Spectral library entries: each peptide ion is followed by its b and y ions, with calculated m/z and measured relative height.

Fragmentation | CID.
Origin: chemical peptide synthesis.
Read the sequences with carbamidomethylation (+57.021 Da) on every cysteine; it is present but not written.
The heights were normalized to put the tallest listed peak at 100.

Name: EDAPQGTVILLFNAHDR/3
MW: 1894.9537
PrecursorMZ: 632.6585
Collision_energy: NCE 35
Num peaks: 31
214.106 1 y3(2+)
245.077 2 b2
306.646 1 y5(2+)
316.114 3 b3
380.180 3 y6(2+)
413.167 1 b4
427.205 1 y3
436.722 2 y7(2+)
493.264 3 y8(2+)
541.225 1 b5
549.806 7 y9(2+)
598.247 1 b6
599.341 18 y10(2+)
612.285 3 y5
649.864 10 y11(2+)
678.375 100 y12(2+)
699.294 1 b7
742.404 21 y13(2+)
759.353 1 y6
790.931 72 y14(2+)
803.915 1 b15(2+)
826.449 17 y15(2+)
861.428 1 b16(2+)
872.437 1 y7
883.963 7 y16(2+)
911.447 1 b9
985.521 1 y8
1024.531 1 b10
1098.605 1 y9
1137.615 1 b11
1355.743 1 y12

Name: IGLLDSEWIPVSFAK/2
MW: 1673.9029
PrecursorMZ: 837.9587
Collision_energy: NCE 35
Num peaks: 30
284.197 3 b3
365.218 2 y3
381.231 1 y7(2+)
397.281 2 b4
452.250 8 y4
474.271 1 y8(2+)
512.308 6 b5
551.319 1 y5
582.308 1 y10(2+)
599.340 2 b6
648.372 100 y6
696.364 2 y12(2+)
728.383 8 b7
752.906 1 y13(2+)
761.456 25 y7
781.417 3 y14(2+)
914.462 19 b8
947.535 29 y8
1027.546 40 b9
1076.578 10 y9
1124.599 1 b10
1163.609 18 y10
1223.667 4 b11
1278.636 19 y11
1310.699 2 b12
1391.721 4 y12
1457.767 2 b13
1504.805 1 y13
1528.805 1 b14
1561.826 1 y14

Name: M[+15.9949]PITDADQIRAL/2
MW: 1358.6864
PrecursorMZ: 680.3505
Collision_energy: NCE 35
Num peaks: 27
203.139 1 y2
245.095 13 b2
358.180 39 b3
358.208 39 y6(2+)
359.240 41 y3
393.727 1 y7(2+)
459.227 9 b4
472.324 28 y4
501.764 2 y9(2+)
558.306 10 y10(2+)
574.254 12 b5
579.285 36 b10(2+)
600.383 37 y5
606.833 14 y11(2+)
614.803 32 b11(2+)
645.291 7 b6
715.410 25 y6
760.318 13 b7
786.447 38 y7
888.377 4 b8
901.474 46 y8
1001.461 8 b9
1002.521 100 y9
1115.605 22 y10
1157.562 1 b10
1212.658 5 y11
1228.599 1 b11

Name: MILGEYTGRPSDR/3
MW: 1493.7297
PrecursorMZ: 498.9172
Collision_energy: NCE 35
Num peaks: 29
175.119 3 y1
189.093 1 y3(2+)
237.619 1 y4(2+)
245.132 78 b2
290.146 1 y2
315.670 1 y5(2+)
344.180 4 y6(2+)
358.216 17 b3
377.178 1 y3
394.704 3 y7(2+)
415.237 3 b4
474.231 9 y4
476.236 19 y8(2+)
511.260 9 b9(2+)
540.757 16 y9(2+)
544.280 3 b5
559.787 1 b10(2+)
569.268 100 y10(2+)
603.303 1 b11(2+)
630.332 2 y5
660.816 4 b12(2+)
682.352 70 y12(2+)
687.353 1 y6
707.343 1 b6
788.401 1 y7
808.391 1 b7
865.412 1 b8
951.464 1 y8
1021.514 1 b9

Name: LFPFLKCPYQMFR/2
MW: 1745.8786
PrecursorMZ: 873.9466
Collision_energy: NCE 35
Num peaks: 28
261.160 1 b2
322.187 1 y2
358.213 6 b3
373.734 1 b6(2+)
421.205 1 y6(2+)
453.228 2 y3
501.220 1 y7(2+)
502.275 1 b8(2+)
505.281 2 b4
565.268 2 y8(2+)
581.286 2 y4
618.365 9 b5
621.810 1 y9(2+)
695.344 1 y10(2+)
743.870 100 y11(2+)
744.350 100 y5
746.460 5 b6
817.405 10 y12(2+)
841.403 23 y6
906.491 4 b7
1001.433 36 y7
1003.543 6 b8
1129.528 16 y8
1242.612 3 y9
1294.665 1 b10
1389.681 2 y10
1486.733 3 y11
1572.774 2 b12

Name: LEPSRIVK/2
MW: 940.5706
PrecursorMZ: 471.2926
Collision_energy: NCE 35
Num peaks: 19
147.113 1 y1
243.134 4 b2
246.181 83 y2
258.187 1 y4(2+)
292.164 1 b5(2+)
340.187 21 b3
348.706 1 b6(2+)
350.229 2 y6(2+)
359.265 100 y3
398.240 3 b7(2+)
414.751 5 y7(2+)
427.219 12 b4
515.366 2 y4
583.320 75 b5
602.398 6 y5
696.404 74 b6
699.451 3 y6
795.472 3 b7
828.494 1 y7

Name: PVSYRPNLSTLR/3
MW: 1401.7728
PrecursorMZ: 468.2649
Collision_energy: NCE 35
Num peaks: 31
175.119 2 y1
195.129 1 y3(2+)
197.128 25 b2
238.645 1 y4(2+)
284.160 3 b3
288.203 1 y2
295.187 1 y5(2+)
302.166 2 b5(2+)
352.208 1 y6(2+)
389.251 2 y3
407.714 3 b7(2+)
447.224 2 b4
476.283 3 y4
478.785 3 y8(2+)
507.772 2 b9(2+)
558.296 1 b10(2+)
560.317 20 y9(2+)
589.367 1 y5
603.325 1 b5
603.833 1 y10(2+)
614.838 1 b11(2+)
653.367 100 y11(2+)
700.378 1 b6
703.410 1 y6
800.462 3 y7
814.421 1 b7
927.505 1 b8
956.564 1 y8
1014.537 1 b9
1115.584 1 b10
1119.627 1 y9

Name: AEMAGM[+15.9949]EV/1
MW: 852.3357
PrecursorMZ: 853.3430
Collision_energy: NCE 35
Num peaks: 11
247.129 1 y2
332.127 1 b3
394.164 11 y3
403.165 2 b4
451.186 20 y4
460.186 3 b5
522.223 29 y5
607.221 44 b6
653.263 78 y6
736.264 100 b7
782.306 1 y7

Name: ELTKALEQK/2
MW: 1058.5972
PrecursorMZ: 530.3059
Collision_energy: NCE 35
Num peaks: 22
243.134 11 b2
259.153 6 y4(2+)
272.160 2 b5(2+)
275.171 68 y2
294.671 1 y5(2+)
344.182 7 b3
358.719 10 y6(2+)
393.224 1 b7(2+)
404.214 18 y3
409.243 67 y7(2+)
457.253 8 b8(2+)
465.785 54 y8(2+)
472.277 11 b4
517.298 37 y4
543.314 18 b5
588.335 97 y5
656.398 19 b6
716.430 38 y6
785.440 100 b7
817.478 64 y7
913.499 24 b8
930.562 1 y8

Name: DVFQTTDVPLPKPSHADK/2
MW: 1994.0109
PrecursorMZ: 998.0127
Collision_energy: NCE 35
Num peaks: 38
333.177 1 y3
362.171 1 b3
470.236 2 y4
490.230 3 b4
545.306 3 y10(2+)
557.268 2 y5
591.277 6 b5
594.840 3 y11(2+)
652.354 1 y12(2+)
654.321 22 y6
692.325 4 b6
702.878 2 y13(2+)
753.402 4 y14(2+)
763.398 1 b14(2+)
782.416 2 y7
807.352 10 b7
817.431 4 y15(2+)
867.446 4 b16(2+)
879.468 37 y8
890.965 16 y16(2+)
906.420 17 b8
924.960 29 b17(2+)
940.499 15 y17(2+)
1089.605 100 y10
1116.557 5 b10
1188.674 44 y11
1213.610 1 b11
1303.700 10 y12
1341.705 2 b12
1404.748 13 y13
1438.758 1 b13
1505.796 9 y14
1525.790 1 b14
1633.854 1 y15
1662.849 2 b15
1733.886 1 b16
1780.923 1 y16
1848.913 1 b17

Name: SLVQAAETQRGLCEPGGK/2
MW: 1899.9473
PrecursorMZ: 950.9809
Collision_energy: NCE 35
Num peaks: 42
300.192 1 b3
358.208 35 y4
428.250 1 b4
487.248 3 y9(2+)
487.251 3 y5
499.287 2 b5
542.791 1 b10(2+)
551.277 1 y10(2+)
570.325 3 b6
571.302 2 b11(2+)
601.801 1 y11(2+)
647.282 11 y6
666.322 1 y12(2+)
699.367 3 b7
701.841 6 y13(2+)
737.359 7 y14(2+)
760.366 5 y7
772.380 2 b14(2+)
800.415 3 b8
801.389 8 y15(2+)
817.387 15 y8
849.417 2 b16(2+)
850.923 22 y16(2+)
877.928 5 b17(2+)
907.465 6 y17(2+)
928.473 16 b9
973.488 8 y9
1084.575 19 b10
1101.547 6 y10
1141.596 5 b11
1202.595 22 y11
1254.680 28 b12
1331.637 12 y12
1402.674 15 y13
1414.711 18 b13
1473.711 13 y14
1543.753 100 b14
1601.770 3 y15
1640.806 1 b15
1697.828 3 b16
1700.839 1 y16
1754.849 3 b17

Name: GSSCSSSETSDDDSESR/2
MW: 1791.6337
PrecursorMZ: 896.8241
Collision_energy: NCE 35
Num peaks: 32
262.151 6 y2
391.194 4 y3
392.123 2 b4
455.673 1 y8(2+)
478.226 19 y4
479.155 5 b5
566.188 3 b6
593.253 18 y5
614.234 1 y11(2+)
653.220 3 b7
701.266 1 y13(2+)
708.279 24 y6
781.281 23 y14(2+)
782.262 13 b8
823.306 32 y7
824.797 37 y15(2+)
868.313 3 y16(2+)
883.310 9 b9
910.338 66 y8
970.342 5 b10
1011.386 100 y9
1085.369 12 b11
1140.429 34 y10
1200.396 9 b12
1227.461 47 y11
1314.493 35 y12
1315.423 22 b13
1401.525 25 y13
1402.455 7 b14
1531.497 6 b15
1561.555 3 y14
1618.529 2 b16